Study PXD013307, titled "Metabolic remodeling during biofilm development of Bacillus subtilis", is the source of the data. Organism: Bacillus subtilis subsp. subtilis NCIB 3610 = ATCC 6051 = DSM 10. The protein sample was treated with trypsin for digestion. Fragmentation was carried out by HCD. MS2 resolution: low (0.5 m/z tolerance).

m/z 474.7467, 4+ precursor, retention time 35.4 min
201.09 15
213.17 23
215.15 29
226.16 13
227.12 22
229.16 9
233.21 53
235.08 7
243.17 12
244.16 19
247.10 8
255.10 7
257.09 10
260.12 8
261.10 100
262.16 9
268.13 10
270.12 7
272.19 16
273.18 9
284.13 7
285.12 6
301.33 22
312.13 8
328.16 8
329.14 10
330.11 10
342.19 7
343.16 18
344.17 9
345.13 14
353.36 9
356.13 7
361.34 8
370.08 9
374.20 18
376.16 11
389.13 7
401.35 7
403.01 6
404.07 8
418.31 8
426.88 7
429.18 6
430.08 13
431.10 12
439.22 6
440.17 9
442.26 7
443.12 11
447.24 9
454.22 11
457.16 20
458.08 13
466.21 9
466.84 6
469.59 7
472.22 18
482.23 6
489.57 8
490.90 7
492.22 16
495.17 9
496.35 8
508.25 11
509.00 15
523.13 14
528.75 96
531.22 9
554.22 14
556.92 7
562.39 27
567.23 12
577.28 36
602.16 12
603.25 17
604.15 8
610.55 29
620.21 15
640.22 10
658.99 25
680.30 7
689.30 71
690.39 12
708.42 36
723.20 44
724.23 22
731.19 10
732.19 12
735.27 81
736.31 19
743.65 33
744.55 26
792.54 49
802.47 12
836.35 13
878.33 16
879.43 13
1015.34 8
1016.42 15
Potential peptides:
1. IVTPAVYHHFQMEAPR (0.99)
Modifications: none | Mass error: +3.4 ppm | Matched intensity: 12% | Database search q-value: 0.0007 | Source protein: Holliday junction branch migration complex subunit RuvB (ruvB, O32055) | Position in protein: 317-332 | Order not shown by the fragments: I1-V2, T3-P4, V6-H8, P15-R16
Fragment assignments: 272.19 = y2, 343.16 = y3, 472.22 = y4, 603.25 = y5, 731.19 = y6, 878.33 = y7, 1015.34 = y8, 508.25 = y8++, 743.65 = y12++, 213.17 = b2, 482.23 = b5, 255.10 = y2-NH3, 454.22 = y4-H2O or a5, 604.15 = y5 13C